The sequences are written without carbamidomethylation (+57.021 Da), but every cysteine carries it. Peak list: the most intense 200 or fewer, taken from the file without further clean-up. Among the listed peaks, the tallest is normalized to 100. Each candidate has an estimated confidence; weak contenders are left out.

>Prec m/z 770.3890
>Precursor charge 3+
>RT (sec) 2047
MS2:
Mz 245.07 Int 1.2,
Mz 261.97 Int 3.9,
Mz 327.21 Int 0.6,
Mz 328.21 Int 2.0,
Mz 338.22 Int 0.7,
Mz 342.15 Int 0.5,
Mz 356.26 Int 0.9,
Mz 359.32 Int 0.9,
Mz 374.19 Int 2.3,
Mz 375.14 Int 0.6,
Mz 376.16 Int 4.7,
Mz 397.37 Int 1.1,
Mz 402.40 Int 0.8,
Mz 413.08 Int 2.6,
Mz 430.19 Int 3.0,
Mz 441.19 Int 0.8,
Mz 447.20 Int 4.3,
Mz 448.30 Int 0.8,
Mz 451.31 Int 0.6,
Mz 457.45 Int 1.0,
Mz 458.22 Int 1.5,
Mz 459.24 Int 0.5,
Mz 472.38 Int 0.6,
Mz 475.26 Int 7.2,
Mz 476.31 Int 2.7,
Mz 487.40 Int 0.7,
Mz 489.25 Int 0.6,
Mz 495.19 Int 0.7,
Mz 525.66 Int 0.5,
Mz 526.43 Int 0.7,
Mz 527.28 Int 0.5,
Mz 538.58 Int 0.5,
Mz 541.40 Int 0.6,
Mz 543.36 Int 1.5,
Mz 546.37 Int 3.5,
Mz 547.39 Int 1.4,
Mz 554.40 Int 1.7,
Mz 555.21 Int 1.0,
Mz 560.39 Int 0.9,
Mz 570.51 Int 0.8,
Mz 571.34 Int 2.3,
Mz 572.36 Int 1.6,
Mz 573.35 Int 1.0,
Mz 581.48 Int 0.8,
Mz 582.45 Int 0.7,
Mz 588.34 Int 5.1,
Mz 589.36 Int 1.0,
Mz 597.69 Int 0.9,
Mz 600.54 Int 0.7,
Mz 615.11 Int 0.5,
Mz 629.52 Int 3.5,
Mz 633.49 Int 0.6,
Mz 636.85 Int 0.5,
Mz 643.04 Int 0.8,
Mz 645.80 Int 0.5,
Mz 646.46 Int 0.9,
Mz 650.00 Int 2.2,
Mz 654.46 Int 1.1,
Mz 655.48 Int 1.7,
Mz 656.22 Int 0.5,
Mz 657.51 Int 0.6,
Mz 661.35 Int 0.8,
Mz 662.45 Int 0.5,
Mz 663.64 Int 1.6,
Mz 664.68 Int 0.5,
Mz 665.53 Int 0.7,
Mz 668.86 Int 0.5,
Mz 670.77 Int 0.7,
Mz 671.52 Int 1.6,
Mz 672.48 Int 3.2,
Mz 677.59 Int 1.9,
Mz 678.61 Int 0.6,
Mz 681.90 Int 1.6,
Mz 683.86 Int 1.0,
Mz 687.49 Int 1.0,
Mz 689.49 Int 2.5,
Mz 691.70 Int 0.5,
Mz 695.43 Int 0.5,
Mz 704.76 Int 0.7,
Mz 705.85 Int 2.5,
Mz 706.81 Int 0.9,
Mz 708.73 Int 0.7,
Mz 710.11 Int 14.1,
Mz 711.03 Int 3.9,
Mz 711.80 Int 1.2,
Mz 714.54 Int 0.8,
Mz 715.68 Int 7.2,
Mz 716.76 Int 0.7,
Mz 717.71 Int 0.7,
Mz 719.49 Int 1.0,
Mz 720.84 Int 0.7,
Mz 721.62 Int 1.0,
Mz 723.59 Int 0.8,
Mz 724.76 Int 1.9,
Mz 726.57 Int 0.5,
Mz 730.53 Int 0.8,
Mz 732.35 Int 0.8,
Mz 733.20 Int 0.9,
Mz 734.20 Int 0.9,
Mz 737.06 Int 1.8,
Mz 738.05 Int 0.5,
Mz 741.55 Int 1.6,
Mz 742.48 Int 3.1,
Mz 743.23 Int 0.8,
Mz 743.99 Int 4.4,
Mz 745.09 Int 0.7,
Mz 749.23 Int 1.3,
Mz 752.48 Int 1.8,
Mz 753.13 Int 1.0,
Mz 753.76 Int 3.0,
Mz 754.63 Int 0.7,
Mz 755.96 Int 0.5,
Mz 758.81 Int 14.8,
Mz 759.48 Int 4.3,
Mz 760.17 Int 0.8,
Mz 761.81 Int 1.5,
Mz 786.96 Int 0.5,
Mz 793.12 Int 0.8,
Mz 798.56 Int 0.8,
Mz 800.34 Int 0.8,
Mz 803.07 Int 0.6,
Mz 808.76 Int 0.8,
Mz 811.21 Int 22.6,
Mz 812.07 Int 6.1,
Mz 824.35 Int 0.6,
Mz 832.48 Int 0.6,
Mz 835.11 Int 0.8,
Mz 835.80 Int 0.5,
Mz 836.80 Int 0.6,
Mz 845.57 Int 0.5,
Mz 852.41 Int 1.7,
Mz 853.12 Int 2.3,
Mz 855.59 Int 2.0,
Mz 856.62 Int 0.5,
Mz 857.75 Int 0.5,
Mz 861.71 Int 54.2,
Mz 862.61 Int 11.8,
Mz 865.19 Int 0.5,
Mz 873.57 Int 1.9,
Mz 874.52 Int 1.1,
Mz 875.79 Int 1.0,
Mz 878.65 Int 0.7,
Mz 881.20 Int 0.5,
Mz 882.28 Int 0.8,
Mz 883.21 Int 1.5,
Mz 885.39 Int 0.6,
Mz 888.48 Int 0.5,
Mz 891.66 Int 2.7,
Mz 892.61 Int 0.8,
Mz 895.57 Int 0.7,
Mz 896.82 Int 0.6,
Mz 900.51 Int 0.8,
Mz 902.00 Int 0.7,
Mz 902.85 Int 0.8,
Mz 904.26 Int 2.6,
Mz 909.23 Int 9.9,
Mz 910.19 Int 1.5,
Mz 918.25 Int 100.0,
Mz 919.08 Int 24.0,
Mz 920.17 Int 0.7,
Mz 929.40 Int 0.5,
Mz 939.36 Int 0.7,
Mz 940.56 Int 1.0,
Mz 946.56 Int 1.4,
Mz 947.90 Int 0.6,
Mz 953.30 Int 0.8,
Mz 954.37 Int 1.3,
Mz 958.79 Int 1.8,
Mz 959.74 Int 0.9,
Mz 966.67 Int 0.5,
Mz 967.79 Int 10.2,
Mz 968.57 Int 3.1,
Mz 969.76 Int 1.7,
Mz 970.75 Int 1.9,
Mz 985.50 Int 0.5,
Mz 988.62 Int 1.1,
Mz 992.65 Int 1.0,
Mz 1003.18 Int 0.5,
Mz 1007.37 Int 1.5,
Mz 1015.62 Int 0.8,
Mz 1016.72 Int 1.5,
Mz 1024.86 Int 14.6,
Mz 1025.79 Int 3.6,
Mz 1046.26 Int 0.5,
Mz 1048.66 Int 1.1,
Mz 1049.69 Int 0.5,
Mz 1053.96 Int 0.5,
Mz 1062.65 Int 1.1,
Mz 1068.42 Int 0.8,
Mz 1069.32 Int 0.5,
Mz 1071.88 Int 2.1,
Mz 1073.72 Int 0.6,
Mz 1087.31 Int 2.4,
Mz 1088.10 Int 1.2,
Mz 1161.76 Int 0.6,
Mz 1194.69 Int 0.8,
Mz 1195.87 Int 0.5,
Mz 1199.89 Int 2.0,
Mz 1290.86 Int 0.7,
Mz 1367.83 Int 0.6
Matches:
1. FNNVLTSN(+0.98)GAEITGTKDWGKR - highly likely, 85%
Modifications: deamidation on N8 | Calculated monoisotopic mass: 2308.1448 Da | Explained intensity: 52% | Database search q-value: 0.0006 | Protein match: Small ribosomal subunit protein bS6 (rpsF, P21468) | Taxon: Bacillus subtilis | Observed mass: 2308.145 Da | Residues the ladder does not order: F1-N2, S7-N8, G9-D17, W18-R21
Assignments: 546.37 y4, 710.11 y13(2+), 811.21 y15(2+), 861.71 y16(2+), 918.25 y17(2+), 967.79 y18(2+), 1024.86 y19(2+), 376.16 b3, 475.26 b4, 588.34 b5, 689.49 b6, 909.23 y17-H2O(2+), 571.34 b5-NH3, 758.81 y14-NH3(2+) or y14-H2O(2+), 476.31 b4 13C, 547.39 y4 13C, 589.36 b5 13C

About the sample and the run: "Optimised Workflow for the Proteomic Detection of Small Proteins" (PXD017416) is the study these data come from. The specimen is from Bacillus subtilis subsp. subtilis str. 168. Conditions of this sample: strain: 168 trp+; material: cells (intracellular proteins); extract: Arg-C digest; method: LTQ Orbitrap Elite, CID. Ion dissociation was performed by CID. Fragment tolerance: 0.5 m/z.